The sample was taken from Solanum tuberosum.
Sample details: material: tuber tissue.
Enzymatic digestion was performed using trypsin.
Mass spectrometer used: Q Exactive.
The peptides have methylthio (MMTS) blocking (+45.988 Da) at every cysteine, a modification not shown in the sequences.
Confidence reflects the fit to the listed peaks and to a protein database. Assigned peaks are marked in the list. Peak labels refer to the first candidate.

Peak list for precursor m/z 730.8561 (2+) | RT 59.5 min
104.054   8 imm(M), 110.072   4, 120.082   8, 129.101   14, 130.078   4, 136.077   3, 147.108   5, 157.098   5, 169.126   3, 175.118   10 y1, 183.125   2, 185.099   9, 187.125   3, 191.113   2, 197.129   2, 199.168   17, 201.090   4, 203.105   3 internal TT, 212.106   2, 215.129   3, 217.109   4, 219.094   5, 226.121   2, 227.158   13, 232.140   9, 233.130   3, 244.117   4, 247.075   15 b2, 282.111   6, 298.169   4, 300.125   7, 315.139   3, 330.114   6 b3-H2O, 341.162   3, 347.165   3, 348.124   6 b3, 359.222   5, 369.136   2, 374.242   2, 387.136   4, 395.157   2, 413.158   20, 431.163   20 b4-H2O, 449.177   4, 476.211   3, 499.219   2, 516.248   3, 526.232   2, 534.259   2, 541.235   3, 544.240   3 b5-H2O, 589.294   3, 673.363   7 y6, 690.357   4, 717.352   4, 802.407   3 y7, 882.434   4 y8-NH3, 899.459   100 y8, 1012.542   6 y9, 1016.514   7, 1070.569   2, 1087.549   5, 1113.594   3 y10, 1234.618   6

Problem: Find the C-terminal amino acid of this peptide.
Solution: Arginine (R)

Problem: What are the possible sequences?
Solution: MDTTIPENAELAR
Confidence in the match: 99%
Alternative assignments: none close

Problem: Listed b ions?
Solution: b2 and b3.

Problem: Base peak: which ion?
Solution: m/z 899.459 is due to y8, that is, the last 8 residues (PENAELAR), charge 1+.

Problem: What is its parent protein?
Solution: protein disulfide-isomerase (KY290_024785, A0ABQ7URN6), residues 78 to 90; number of other genes with the same peptide: 1.

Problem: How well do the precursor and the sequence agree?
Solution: The theoretical value, m/z 730.8561, yields a relative error of 0.0 ppm.